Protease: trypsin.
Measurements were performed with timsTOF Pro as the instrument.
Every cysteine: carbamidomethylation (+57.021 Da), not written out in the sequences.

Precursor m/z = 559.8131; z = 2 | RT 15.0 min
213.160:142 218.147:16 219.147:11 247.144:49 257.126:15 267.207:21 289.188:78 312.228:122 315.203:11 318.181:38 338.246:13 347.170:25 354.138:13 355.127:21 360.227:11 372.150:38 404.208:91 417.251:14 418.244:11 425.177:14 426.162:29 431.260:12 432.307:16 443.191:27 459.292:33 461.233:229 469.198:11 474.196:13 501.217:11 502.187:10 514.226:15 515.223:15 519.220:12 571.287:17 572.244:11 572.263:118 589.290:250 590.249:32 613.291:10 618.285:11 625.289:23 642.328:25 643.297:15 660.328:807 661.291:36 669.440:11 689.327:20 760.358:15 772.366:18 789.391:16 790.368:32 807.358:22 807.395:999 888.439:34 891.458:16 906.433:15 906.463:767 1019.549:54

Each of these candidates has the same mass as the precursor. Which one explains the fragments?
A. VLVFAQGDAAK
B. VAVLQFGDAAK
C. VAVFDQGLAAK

Answer: A

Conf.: firm, 99%
Identified fragments:
213.160 → b2
218.147 → y2
219.147 → internal-VF-CO
247.144 → internal-VF
289.188 → y3
312.228 → b3
318.181 → internal-VFA
347.170 → internal-FAQ
360.227 → internal-LVF
372.150 → internal-AQGD
404.208 → y4
431.260 → internal-LVFA
459.292 → b4
461.233 → y5
571.287 → y6-H2O
572.263 → y6-NH3
589.290 → y6
642.328 → y7-H2O
643.297 → y7-NH3
660.328 → y7
789.391 → y8-H2O
790.368 → y8-NH3
807.395 → y8
888.439 → y9-H2O
906.463 → y9
1019.549 → y10